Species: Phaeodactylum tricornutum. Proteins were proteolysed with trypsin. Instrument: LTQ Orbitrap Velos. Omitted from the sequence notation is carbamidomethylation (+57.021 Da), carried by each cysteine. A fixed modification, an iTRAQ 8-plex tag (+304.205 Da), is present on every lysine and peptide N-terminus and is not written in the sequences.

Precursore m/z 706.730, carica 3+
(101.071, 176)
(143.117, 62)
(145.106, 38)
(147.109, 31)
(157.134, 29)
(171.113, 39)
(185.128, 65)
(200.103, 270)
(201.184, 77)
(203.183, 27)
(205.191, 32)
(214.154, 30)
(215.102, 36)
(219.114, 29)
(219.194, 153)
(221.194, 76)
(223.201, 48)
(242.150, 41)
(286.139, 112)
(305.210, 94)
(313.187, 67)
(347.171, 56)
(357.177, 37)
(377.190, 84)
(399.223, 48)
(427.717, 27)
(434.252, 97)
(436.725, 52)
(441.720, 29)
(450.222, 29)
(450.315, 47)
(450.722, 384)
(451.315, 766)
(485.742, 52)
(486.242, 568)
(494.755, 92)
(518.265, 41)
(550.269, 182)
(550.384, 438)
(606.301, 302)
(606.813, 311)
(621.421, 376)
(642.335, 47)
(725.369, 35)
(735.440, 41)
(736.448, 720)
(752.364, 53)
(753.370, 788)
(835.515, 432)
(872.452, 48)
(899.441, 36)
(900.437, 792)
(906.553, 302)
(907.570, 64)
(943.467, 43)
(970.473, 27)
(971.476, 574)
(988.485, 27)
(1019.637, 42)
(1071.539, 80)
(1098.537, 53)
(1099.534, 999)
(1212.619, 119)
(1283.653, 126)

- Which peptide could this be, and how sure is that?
  EGDFFAQLAVDAVK
Confidence: secure, 99%
Could also be: none found

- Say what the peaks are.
  - 451.315: y1
- 550.384: y2
- 621.421: y3
- 736.448: y4
- 835.515: y5
- 906.553: y6
- 1019.637: y7
- 434.252: b1
- 606.301: b3
- 753.370: b4
- 900.437: b5
- 971.476: b6
- 1099.534: b7
- 1212.619: b8
- 1283.653: b9
- 1071.539: a7
- 143.117: int AV-CO
- 157.134: int LA-CO
- 171.113: int AV
- 185.128: int LA
- 200.103: int AQ
- 214.154: int QL-CO
- 215.102: int VD
- 219.114: int FA
- 242.150: int QL
- 286.139: int AVD
- 313.187: int AQL
- 347.171: int FAQ
- 357.177: int AVDA
- 399.223: int LAVD
- 101.071: Q immonium
- 305.210: whole tag